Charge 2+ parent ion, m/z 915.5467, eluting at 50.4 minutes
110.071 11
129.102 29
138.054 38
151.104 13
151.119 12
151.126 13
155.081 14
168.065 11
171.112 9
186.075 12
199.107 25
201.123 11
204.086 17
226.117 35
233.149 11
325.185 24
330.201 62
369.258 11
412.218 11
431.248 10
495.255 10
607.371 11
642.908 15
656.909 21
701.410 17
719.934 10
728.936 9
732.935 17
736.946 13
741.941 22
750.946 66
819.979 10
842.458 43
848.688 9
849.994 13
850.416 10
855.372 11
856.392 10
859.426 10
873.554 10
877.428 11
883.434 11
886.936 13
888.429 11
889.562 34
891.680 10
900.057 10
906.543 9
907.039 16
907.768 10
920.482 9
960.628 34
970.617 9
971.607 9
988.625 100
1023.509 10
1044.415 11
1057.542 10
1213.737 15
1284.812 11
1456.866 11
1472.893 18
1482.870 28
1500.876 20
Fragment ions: 233.149 is y2 | 330.201 is y3 | 431.248 is y4 | 842.458 is y8 | 369.258 is b3 | 889.562 is b7 | 988.625 is b8 | 1213.737 is b10 | 607.371 is b10 2+ | 656.909 is b11 2+ | 1500.876 is b13 | 750.946 is b13 2+ | 849.994 is b15 2+ | 970.617 is b8-H2O | 971.607 is b8-NH3 | 1482.870 is b13-H2O | 741.941 is b13-H2O 2+ | 960.628 is a8 | 1472.893 is a13 | 906.543 is parent-H2O 2+ | 171.112 is internal TP-CO | 199.107 is internal TP | 226.117 is internal PQ | 325.185 is internal VPQ | 412.218 is internal PQVS | 907.039 is parent-H2O 2+ isotope
Possible identities:
#1 LVRYTKKVPQVSTPTL (99%)
Chemical formula: C84H144N22O23; Precursor mass error: +0.8 ppm; Share of listed intensity explained: 58%; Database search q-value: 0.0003; Source protein: Albumin (ALB, P02768); Taxon: Homo sapiens; Observed mass: 1829.079 Da; Order not shown by the fragments: L1-R3, Y4-K7, P9-Q10

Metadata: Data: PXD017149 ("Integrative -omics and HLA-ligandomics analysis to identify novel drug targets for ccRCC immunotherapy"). Taxonomy: Homo sapiens. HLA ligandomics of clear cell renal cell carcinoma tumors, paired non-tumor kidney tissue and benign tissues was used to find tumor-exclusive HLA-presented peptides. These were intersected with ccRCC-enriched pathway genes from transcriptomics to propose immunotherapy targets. The sample: material: tumor tissue; clinical group: clear cell renal cell carcinoma; extract: HLA class II peptides (Tü39 and L243 immunoprecipitation). The samples were not digested with a protease. MS2 spectra: HCD, acquired on LTQ Orbitrap.